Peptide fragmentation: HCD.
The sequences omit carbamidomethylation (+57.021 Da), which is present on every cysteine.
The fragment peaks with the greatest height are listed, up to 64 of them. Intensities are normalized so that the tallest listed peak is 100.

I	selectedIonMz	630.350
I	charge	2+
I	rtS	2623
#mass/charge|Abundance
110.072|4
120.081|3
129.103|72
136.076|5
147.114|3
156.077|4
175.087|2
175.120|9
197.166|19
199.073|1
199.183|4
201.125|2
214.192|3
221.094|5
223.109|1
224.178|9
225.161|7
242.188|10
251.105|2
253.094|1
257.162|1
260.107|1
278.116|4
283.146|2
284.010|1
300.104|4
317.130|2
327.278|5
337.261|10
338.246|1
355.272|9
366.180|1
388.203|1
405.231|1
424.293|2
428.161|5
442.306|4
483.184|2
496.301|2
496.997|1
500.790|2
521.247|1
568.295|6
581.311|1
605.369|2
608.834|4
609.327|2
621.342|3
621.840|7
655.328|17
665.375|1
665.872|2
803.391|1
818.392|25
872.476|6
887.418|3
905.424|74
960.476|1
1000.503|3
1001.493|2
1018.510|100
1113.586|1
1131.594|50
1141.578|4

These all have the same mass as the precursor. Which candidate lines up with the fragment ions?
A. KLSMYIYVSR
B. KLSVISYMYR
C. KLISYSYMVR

Answer: C, KLISYSYMVR. Matches among the b and y ions: 4 for A, 4 for B and 12 for C.

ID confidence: 0.99
Matched peaks: 136.076 = immonium Y | 175.120 = y1 | 201.125 = IS internal | 214.192 = a2 | 223.109 = SY-CO internal | 224.178 = b2-H2O | 225.161 = b2-NH3 | 242.188 = b2 | 251.105 = SY internal | 257.162 = y2-NH3 | 327.278 = a3 | 337.261 = b3-H2O | 338.246 = b3-NH3 | 355.272 = b3 | 388.203 = y3-NH3 | 405.231 = y3 | 424.293 = b4-H2O | 442.306 = b4 | 568.295 = y4 | 605.369 = b5 | 621.342 = precursor-H2O 2+ | 621.840 = precursor-NH3 2+ | 655.328 = y5 | 818.392 = y6 | 887.418 = y7-H2O | 905.424 = y7 | 1000.503 = y8-H2O | 1018.510 = y8 | 1113.586 = y9-H2O | 1131.594 = y9